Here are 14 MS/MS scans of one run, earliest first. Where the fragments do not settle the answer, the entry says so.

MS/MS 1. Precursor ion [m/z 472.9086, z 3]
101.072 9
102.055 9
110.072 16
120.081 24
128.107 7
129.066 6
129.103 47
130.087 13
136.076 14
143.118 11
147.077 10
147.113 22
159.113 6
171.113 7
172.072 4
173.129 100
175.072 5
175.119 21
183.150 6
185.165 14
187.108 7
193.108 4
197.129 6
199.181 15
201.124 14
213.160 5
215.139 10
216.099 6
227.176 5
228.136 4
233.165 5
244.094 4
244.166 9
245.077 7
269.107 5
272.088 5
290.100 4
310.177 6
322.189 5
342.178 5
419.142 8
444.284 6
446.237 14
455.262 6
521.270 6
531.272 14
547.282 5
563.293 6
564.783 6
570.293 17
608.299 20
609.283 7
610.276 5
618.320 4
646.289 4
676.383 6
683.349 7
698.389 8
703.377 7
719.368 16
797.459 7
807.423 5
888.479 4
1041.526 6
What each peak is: 147.11 [y1 +K] | 310.18 [y2 +Y] | 570.29 [y4 +PY] | 698.39 [y5 +K] | 797.46 [y6 +V] | 1041.53 [y8 +DE] | 521.27 [y8^2] | 564.78 [y9^2 +S] | 608.30 [y10^2 +S] | 201.12 [b2 +SI] | 129.10 [y1-H2O] | 130.09 [y1-NH3] | 147.08 [y2-NH3^2] | 173.13 [a2] | 272.09 [int(SSD-H2O)] | 290.10 [int(SSD)] | 419.14 [int(SSDE)] | 102.06 [E immonium] | 136.08 [Y immonium]
Rank 1: SISSDEVKPYYK selected as M+1 0.99
Mods: none | Molecular formula: C64H98N14O22 | Explained intensity: 48% | Taxon: Mus musculus | Precursor neutral mass: 1415.704 Da (M+1 peak)

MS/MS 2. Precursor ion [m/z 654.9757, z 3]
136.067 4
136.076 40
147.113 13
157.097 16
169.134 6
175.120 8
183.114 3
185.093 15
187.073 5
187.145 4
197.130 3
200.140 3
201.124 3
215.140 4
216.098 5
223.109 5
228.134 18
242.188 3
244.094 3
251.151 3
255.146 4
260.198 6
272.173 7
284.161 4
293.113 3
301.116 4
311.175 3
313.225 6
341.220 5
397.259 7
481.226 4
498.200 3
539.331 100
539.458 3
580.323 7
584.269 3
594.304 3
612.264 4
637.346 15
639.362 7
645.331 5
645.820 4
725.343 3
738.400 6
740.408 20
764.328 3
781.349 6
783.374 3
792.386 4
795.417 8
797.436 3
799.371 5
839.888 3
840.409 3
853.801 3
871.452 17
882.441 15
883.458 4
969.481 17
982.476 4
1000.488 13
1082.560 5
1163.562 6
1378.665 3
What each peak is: 147.11 [y1 +K] | 260.20 [y2 +I] | 397.26 [y3 +H] | 639.36 [y5 +NQ] | 740.41 [y6 +T] | 871.45 [y7 +M] | 1000.49 [y8 +E] | 1163.56 [y9 +Y] | 1378.67 [y12 +AGS] | 839.89 [y15^2 +NGE] | 185.09 [b2 +SP] | 284.16 [b3 +V] | 584.27 [b6 +NGE] | 799.37 [b9 +AGS] | 242.19 [y2-H2O] | 982.48 [y8-H2O] | 781.35 [b9-H2O] | 157.10 [a2] | 216.10 [int(AGS)] | 301.12 [int(NGE)] | 311.18 [int(PVN)] | 136.08 [Y immonium]
Rank 1: SPVNGEAGSYEMTNQHIK selected as M+1 0.99
Mods: none | Molecular formula: C82H128N24O30S | Explained intensity: 39% | Taxon: Mus musculus | Precursor neutral mass: 1961.905 Da (M+1 peak)

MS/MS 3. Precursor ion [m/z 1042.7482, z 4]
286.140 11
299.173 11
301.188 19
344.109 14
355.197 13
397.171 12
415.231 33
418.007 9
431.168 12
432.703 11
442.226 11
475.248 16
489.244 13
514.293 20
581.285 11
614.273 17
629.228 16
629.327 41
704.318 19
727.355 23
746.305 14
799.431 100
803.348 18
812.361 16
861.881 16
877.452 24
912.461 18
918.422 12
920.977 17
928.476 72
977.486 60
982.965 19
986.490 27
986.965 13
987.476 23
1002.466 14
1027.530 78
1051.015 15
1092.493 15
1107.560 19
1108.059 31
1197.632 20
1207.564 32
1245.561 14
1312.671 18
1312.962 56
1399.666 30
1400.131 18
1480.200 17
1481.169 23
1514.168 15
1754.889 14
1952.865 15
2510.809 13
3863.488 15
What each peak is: 301.19 [y3 +GPK] | 415.23 [y4 +N] | 514.29 [y5 +V] | 629.33 [y6 +D] | 799.43 [y8 +GI] | 928.48 [y9 +E] | 1027.53 [y10 +V] | 1197.63 [y12 +GI] | 1312.67 [y13 +D] | 877.45 [y17^2] | 920.98 [y18^2 +S] | 986.49 [y19^2 +M] | 1051.02 [y20^2 +E] | 1107.56 [y21^2 +L] | 1480.20 [y28^2] | 1207.56 [b12] | 1952.87 [b19] | 912.46 [y18-NH3^2] | 977.49 [y19-H2O^2] | 286.14 [int(DGI)] | 299.17 [int(QGL)] | 355.20 [int(PEK)] | 442.23 [int(SPEK)] | 1108.06 [y21^2 isotope]
Rank 1: TEPGTATNHQGLPSMDSEVLEMSPEKSDGIVEGIDVNGPK selected as M+2 0.90
Mods: none | Molecular formula: C174H281N47O67S2 | Explained intensity: 58% | Taxon: Mus musculus | Precursor neutral mass: 4166.964 Da (M+2 peak)

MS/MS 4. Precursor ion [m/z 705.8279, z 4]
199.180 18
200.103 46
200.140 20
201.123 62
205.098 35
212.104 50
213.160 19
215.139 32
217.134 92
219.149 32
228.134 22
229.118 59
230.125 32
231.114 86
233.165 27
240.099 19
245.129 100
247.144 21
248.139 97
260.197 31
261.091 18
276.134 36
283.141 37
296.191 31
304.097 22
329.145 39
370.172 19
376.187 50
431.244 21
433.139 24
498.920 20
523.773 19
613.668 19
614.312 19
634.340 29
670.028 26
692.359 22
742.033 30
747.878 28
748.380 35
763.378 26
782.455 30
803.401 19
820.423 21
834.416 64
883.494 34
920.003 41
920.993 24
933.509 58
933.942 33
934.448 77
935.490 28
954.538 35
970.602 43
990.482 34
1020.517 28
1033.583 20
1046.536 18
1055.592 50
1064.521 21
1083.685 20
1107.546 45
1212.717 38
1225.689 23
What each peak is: 296.19 [y4^2] | 1046.54 [y9] | 523.77 [y9^2] | 747.88 [y13^2] | 498.92 [y13^3] | 933.94 [y17^2] | 990.48 [y18^2 +I] | 742.03 [y20^3 +PF] | 304.10 [b3 +DGM] | 433.14 [b4 +E] | 748.38 [y13^2 isotope] | 934.45 [y17^2 isotope]
Rank 1: DGMEYPFIGEGEPHVDGEPGDLRFR selected as M+1 0.90
Mods: none | Molecular formula: C124H179N33O41S | Explained intensity: 16% | Taxon: Mus musculus | Precursor neutral mass: 2819.282 Da (M+1 peak)

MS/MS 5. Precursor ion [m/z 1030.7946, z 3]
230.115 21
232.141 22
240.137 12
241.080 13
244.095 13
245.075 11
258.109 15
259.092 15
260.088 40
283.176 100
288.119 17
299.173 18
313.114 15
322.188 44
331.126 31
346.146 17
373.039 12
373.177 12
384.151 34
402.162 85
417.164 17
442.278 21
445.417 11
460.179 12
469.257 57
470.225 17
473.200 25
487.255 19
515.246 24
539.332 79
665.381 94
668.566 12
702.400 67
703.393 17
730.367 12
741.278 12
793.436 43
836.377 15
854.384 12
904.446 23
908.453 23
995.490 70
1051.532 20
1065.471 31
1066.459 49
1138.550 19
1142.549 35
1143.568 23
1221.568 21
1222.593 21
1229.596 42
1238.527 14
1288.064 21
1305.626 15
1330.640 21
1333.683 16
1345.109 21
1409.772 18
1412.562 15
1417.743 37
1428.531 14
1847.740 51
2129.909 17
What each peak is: 322.19 [y2 +FR] | 469.26 [y3 +F] | 665.38 [y5 +PV] | 793.44 [y6 +Q] | 908.45 [y7 +D] | 995.49 [y8 +S] | 1142.55 [y9 +F] | 1229.60 [y10 +S] | 1330.64 [y11 +T] | 473.20 [b5] | 741.28 [b9-NH3] | 244.10 [int(EGG)] | 258.11 [int(AEG)] | 288.12 [int(SAE)] | 313.11 [int(SDQ-H2O)] | 331.13 [int(SDQ)] | 402.16 [int(NSAE)] | 417.16 [int(SAEE)]
Rank 1: ANSAEGGNGLEEDVSAEETSFSDQPVFFR selected as M+1 0.60 / ANSAEGGN(+0.98)GLEEDVSAEETSFSDQPVFFR 0.25
Taxon: Mus musculus | Precursor neutral mass: 3089.362 Da (M+1 peak)

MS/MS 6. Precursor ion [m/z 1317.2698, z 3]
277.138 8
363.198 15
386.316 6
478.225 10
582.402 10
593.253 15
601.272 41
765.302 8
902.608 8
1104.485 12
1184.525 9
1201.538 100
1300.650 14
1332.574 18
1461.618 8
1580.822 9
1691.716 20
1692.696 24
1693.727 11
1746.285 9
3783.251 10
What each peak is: 363.20 [y3 +TSR] | 478.23 [y4 +D] | 593.25 [y5 +D] | 765.30 [y7 +GD] | 1104.49 [y10 +PLE] | 1201.54 [y11 +P] | 601.27 [y11^2] | 1332.57 [y12 +M] | 1461.62 [y13 +E] | 1691.72 [y15 +TE] | 1300.65 [b12] | 1184.53 [y11-NH3]
Rank 1: MIKLGLGIDEDDPTVDDTSAAVTEEMPPLEGDDDTSR selected as M+2 0.90
Mods: none | Molecular formula: C163H263N41O68S2 | Explained intensity: 74% | Taxon: Mus musculus | Precursor neutral mass: 3948.788 Da (M+2 peak)

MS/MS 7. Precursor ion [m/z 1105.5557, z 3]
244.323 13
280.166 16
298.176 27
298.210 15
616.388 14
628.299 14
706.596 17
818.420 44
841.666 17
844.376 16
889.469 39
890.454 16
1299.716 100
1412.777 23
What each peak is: 818.42 [y8] | 889.47 [y9 +A] | 1299.72 [y13] | 1412.78 [y14 +L] | 844.38 [b7] | 280.17 [int(LPS-H2O)] | 298.18 [int(LPS)] | 298.21 [int(IIA)]
Rank 1: EKDQDDITGVSEDGEGIILPSIIAPSSLASEK selected as M+1 0.55 / EKDQ(+0.98)DDITGVSEDGEGIILPSIIAPSSLASEK 0.05
Precursor neutral mass: 3313.645 Da (M+1 peak)

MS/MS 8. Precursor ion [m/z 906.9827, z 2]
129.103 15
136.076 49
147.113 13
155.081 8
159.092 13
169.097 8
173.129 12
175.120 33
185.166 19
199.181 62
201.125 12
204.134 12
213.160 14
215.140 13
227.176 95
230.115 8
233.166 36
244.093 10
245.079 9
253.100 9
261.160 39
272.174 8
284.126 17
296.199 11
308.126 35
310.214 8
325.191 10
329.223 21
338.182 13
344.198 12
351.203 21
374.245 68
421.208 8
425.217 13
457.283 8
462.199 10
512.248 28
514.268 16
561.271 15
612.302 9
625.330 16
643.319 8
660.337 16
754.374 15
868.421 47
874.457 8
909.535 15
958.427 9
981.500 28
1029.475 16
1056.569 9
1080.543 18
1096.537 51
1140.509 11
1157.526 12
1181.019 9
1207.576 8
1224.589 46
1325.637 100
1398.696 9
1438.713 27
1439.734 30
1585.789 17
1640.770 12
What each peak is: 175.12 [y1 +R] | 338.18 [y2 +Y] | 425.22 [y3 +S] | 512.25 [y4 +S] | 625.33 [y5 +L] | 754.37 [y6 +E] | 868.42 [y7 +N] | 981.50 [y8 +I] | 1096.54 [y9 +D] | 1224.59 [y10 +Q] | 1325.64 [y11 +T] | 1438.71 [y12 +L] | 1585.79 [y13 +F] | 227.18 [b2 +LL] | 374.25 [b3 +F] | 1207.58 [y10-NH3] | 199.18 [a2] | 173.13 [int(LS-CO)] | 201.13 [int(LS)] | 215.14 [int(LT)] | 230.12 [int(TQ)] | 233.17 [int(LF-CO)] | 244.09 [int(QD)] | 261.16 [int(LF)] | 136.08 [Y immonium]
Rank 1: LLFLTQDINELSSYR selected as M+1 0.99
Mods: none | Molecular formula: C82H130N20O26 | Explained intensity: 62% | Taxon: Mus musculus | Precursor neutral mass: 1811.951 Da (M+1 peak)

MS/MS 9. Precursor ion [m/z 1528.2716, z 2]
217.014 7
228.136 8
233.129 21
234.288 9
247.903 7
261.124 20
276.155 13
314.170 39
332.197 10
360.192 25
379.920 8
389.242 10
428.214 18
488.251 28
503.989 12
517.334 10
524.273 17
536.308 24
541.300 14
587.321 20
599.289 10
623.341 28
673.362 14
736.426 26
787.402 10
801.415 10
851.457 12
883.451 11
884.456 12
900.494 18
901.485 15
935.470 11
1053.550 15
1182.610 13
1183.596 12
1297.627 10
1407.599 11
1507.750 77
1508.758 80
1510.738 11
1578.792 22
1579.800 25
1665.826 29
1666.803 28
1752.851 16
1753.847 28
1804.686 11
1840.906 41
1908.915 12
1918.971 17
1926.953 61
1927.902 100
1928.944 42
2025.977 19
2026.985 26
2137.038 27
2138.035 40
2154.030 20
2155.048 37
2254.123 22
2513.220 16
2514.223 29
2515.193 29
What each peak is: 276.16 [y2 +EK] | 389.24 [y3 +L] | 536.31 [y4 +F] | 623.34 [y5 +S] | 736.43 [y6 +L] | 851.46 [y7 +D] | 1053.55 [y9 +TT] | 1182.61 [y10 +E] | 1297.63 [y11 +D] | 1507.75 [y13 +PL] | 1578.79 [y14 +A] | 1665.83 [y15 +S] | 1752.85 [y16 +S] | 1926.95 [y18 +SS] | 2025.98 [y19 +V] | 2154.03 [y20 +Q] | 2513.22 [y23 +PYV] | 314.17 [b3 +IAE] | 541.30 [b5 +LN] | 801.42 [b7 +PY] | 900.49 [b8 +V] | 935.47 [y8-NH3] | 1908.92 [y18-H2O] | 2137.04 [y20-NH3] | 524.27 [b5-NH3] | 883.45 [b8-NH3] | 228.14 [int(LN)] | 233.13 [int(PY-CO)] | 261.12 [int(PY)] | 360.19 [int(PYV)] | 428.21 [int(AELN)] | 488.25 [int(LNPY)] | 587.32 [int(PYVQV)] | 884.46 [b8-NH3 isotope] | 1508.76 [y13 isotope] | 1579.80 [y14 isotope] | 1753.85 [y16 isotope] | 2026.99 [y19 isotope] | 2138.04 [y20-NH3 isotope] | 2155.05 [y20 isotope] | 2514.22 [y23 isotope]
Rank 1: IAELNPYVQVSSSSAPLDETTDLSFLEK selected as M+2 0.95
Mods: none | Molecular formula: C135H213N31O49 | Explained intensity: 69% | Taxon: Mus musculus | Precursor neutral mass: 3054.529 Da (M+2 peak)

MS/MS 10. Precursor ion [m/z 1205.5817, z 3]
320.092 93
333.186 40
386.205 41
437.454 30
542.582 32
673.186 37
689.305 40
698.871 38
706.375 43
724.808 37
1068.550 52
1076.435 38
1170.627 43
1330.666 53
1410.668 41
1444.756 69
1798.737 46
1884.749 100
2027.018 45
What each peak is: 1068.55 [y9] | 1330.67 [y11 +YV] | 2027.02 [y18] | 320.09 [b3 +DGM(+15.99)]
Rank 1: DGM(+15.99)FSESSFNSPQGVAIADNVIYVADTENHLIR selected as M+2 0.55
Precursor neutral mass: 3613.723 Da (M+2 peak)

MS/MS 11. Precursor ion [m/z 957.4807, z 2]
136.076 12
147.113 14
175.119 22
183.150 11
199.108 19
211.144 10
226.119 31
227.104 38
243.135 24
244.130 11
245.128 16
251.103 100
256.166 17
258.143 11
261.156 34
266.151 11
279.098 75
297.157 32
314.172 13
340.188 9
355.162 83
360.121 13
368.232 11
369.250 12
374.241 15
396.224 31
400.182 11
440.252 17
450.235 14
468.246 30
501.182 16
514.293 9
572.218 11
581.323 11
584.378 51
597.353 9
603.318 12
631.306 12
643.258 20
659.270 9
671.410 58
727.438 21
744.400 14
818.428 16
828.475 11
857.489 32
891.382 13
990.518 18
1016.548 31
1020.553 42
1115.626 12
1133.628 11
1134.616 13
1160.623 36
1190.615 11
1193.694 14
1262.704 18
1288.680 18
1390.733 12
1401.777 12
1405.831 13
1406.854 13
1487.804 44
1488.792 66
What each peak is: 147.11 [y1 +K] | 261.16 [y2 +N] | 374.24 [y3 +L] | 584.38 [y5 +PL] | 671.41 [y6 +S] | 857.49 [y7 +W] | 1020.55 [y8 +Y] | 1133.63 [y9 +I] | 1390.73 [y11 +EQ] | 1487.80 [y12 +P] | 744.40 [y12^2] | 279.10 [b2 +DY] | 244.13 [y2-NH3] | 1115.63 [y9-H2O] | 251.10 [a2] | 355.16 [int(PEQ)] | 468.25 [int(PEQI)] | 631.31 [int(PEQIY)] | 136.08 [Y immonium]
Rank 1: DYFPEQIYWSPLLNK selected as M+1 0.99
Mods: none | Molecular formula: C93H129N19O25 | Explained intensity: 45% | Taxon: Mus musculus | Precursor neutral mass: 1912.947 Da (M+1 peak)

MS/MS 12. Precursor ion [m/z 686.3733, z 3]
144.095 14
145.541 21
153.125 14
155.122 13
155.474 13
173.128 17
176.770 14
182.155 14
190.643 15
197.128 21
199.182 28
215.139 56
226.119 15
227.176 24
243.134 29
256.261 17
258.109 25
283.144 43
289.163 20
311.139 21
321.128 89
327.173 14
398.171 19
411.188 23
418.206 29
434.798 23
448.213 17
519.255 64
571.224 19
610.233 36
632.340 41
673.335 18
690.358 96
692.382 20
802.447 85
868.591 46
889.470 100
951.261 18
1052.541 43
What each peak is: 418.21 [y3 +DQR] | 519.26 [y4 +T] | 889.47 [y7 +LEK] | 227.18 [b2 +IL] | 632.34 [b10-NH3^2] | 199.18 [a2]
Rank 1: ILNQRWQDILEKTDQR selected as M+1 0.50
Precursor neutral mass: 2056.098 Da (M+1 peak)

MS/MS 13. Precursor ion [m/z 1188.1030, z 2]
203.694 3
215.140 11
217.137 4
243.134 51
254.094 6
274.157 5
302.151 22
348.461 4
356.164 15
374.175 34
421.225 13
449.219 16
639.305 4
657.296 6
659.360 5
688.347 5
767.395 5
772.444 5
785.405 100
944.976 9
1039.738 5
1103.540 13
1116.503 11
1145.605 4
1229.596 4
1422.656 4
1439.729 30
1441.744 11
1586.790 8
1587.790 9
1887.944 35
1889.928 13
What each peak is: 688.35 [y6] | 785.41 [y7 +P] | 1116.50 [y10 +SED] | 1229.60 [y11 +L] | 1439.73 [y13 +PL] | 1586.79 [y14 +F] | 1887.94 [y17 +PGF] | 243.13 [b2 +EL] | 374.18 [b3 +M] | 1145.61 [b10] | 767.40 [y7-H2O] | 356.16 [b3-H2O] | 215.14 [a2] | 302.15 [int(PGF)] | 449.22 [int(PGFF)] | 659.36 [int(PGFFPL)] | 1587.79 [y14 isotope]
Rank 1: ELMLPGFFPLLSEDPPEDSLK selected as M+1 0.90
Mods: none | Molecular formula: C110H168N22O34S | Explained intensity: 78% | Taxon: Mus musculus | Precursor neutral mass: 2374.191 Da (M+1 peak)

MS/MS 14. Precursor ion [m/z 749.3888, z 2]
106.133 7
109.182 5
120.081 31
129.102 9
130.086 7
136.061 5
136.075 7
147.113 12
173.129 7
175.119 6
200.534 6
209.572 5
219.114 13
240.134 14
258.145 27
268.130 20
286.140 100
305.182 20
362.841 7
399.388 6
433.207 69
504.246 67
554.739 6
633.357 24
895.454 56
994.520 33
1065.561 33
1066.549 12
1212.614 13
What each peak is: 147.11 [y1 +K] | 305.18 [y3 +SA] | 633.36 [y6 +SIQ] | 895.45 [y8 +FD] | 994.52 [y9 +V] | 1065.56 [y10 +A] | 286.14 [b3 +(+27.99)-GSI] | 433.21 [b4 +F] | 504.25 [b5 +A] | 129.10 [y1-H2O] | 130.09 [y1-NH3] | 268.13 [b3-H2O] | 258.15 [a3] | 219.11 [int(FA)] | 120.08 [F immonium]
Rank 1: (+27.99)-GSIFAVFDSIQSAK 0.90
Mods: formylation on the N-terminus | Molecular formula: C68H104N16O22 | Explained intensity: 83% | Taxon: Mus musculus | Precursor neutral mass: 1496.763 Da

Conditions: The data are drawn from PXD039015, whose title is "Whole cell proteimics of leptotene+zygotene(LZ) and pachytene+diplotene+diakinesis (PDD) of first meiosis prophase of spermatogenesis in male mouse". Material from Mus musculus was analysed. Proteolysis was carried out with trypsin. Fragmentation by HCD; spectra measured on Q Exactive Plus.